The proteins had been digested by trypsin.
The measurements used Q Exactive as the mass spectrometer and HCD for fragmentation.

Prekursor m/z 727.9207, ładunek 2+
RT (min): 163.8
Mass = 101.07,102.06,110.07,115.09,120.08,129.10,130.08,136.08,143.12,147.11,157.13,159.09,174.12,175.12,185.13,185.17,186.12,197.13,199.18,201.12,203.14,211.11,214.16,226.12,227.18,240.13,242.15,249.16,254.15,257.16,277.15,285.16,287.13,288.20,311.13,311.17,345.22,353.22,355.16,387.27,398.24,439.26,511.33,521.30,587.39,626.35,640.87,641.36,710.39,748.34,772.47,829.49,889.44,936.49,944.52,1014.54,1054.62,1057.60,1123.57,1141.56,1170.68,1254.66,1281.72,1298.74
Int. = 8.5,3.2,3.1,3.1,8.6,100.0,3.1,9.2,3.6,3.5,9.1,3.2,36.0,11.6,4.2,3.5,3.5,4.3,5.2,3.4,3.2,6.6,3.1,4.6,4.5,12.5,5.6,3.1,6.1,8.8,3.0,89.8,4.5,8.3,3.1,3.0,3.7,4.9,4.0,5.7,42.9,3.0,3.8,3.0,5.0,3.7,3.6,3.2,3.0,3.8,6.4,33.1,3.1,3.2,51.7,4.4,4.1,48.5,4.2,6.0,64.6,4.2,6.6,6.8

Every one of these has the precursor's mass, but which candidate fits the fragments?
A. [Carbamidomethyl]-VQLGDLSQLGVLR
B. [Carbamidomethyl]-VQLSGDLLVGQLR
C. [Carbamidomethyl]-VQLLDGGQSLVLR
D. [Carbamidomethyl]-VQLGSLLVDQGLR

C, [Carbamidomethyl]-VQLLDGGQSLVLR. b and y ion matches: 9 for A, 7 for B, 14 for C and 8 for D.

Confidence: very likely
Fragment annotation: [(101.07, "imm Q"), (129.10, "a1"), (175.12, "y1"), (199.18, "internal LL-CO"), (201.12, "internal SL"), (214.16, "internal QL-CO"), (227.18, "internal LL"), (242.15, "internal QL"), (257.16, "a2"), (285.16, "b2"), (288.20, "y2"), (387.27, "y3"), (398.24, "b3"), (511.33, "b4"), (587.39, "y5"), (626.35, "b5"), (640.87, "y12-H2O^2"), (641.36, "y12-NH3^2"), (772.47, "y7"), (829.49, "y8"), (944.52, "y9"), (1057.60, "y10"), (1170.68, "y11"), (1281.72, "y12-NH3"), (1298.74, "y12")]